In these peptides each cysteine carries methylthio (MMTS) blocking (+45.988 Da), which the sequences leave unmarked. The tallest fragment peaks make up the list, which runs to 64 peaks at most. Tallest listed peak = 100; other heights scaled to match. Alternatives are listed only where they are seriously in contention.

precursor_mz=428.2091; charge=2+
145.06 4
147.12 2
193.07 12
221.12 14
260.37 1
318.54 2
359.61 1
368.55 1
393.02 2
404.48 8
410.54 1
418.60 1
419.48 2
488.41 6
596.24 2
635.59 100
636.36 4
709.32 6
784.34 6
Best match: ACFEVIK (confidence 99%)
Modified residues: only the fixed ones
Monoisotopic mass: 854.4030 Da
Bond coverage: 5 of 6
From protein: Isocitrate dehydrogenase [NAD] subunit, mitochondrial (BEMITA_LOCUS4779, A0A9P0A730)
Measured neutral mass: 854.404 Da
Order not fixed by the main ion series: E4-V5
Labelled peaks:
145.06 4 unassigned
147.12 2 y(1)
193.07 12 a(2)
221.12 14 b(2)
260.37 1 y(2)
318.54 2 unassigned
359.61 1 unassigned
368.55 1 unassigned
393.02 2 unassigned
404.48 8 unassigned
410.54 1 unassigned
418.60 1 unassigned
419.48 2 prec-H2O(2+)
488.41 6 y(4)
596.24 2 b(5)
635.59 100 y(5)
636.36 4 unassigned
709.32 6 b(6)
784.34 6 y(6)

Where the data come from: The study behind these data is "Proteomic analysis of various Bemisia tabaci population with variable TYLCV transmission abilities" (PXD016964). In terms of species, the sample is from Bemisia tabaci. Sample details: material: whole adult insects; medium: cotton seedlings. Proteolysis: trypsin. Instrument of acquisition: LTQ Orbitrap Velos. MS2 resolution: low (0.5 m/z tolerance).